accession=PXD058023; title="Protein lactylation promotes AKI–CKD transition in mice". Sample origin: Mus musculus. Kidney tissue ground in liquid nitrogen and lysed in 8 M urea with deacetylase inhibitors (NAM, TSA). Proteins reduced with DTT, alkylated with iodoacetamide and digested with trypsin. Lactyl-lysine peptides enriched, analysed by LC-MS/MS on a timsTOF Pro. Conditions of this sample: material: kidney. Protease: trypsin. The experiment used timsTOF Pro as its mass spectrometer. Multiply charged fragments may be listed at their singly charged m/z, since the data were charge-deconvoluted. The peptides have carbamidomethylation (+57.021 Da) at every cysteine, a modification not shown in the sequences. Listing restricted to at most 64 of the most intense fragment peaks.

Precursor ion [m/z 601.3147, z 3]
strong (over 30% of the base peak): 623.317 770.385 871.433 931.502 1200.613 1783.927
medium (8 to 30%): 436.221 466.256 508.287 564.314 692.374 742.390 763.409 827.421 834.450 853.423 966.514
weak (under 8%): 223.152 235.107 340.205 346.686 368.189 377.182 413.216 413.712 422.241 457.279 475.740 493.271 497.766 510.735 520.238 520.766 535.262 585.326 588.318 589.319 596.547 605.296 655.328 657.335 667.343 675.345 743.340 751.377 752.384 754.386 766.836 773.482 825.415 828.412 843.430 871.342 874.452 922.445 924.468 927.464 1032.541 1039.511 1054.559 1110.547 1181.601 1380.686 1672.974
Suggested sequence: HLGK[Lactyl]DFTPAAQAAFQK
Reliability: high, 90%
Observed mass: 1800.922 Da; Residues whose order the peaks leave open: H1-K4, F14-Q15
Assigned peaks:
- a2, 223.152
- y6++, 346.686
- b6-NH3++, 377.182
- y3, 422.241
- b7++, 436.221
- y9++, 466.256
- b8-H2O++, 475.740
- y4, 493.271
- b4, 508.287
- internal GK[Lactyl]DF, 520.238
- y5, 564.314
- b5-H2O, 605.296
- b5, 623.317
- b12++, 655.328
- y6-NH3, 675.345
- y6, 692.374
- a6, 742.390
- b6-H2O, 752.384
- y7, 763.409
- b6, 770.385
- b15++, 828.412
- y8, 834.450
- a7, 843.430
- b7-H2O, 853.423
- b7, 871.433
- y9, 931.502
- y10, 1032.541
- b9, 1039.511
- b10, 1110.547
- b13, 1380.686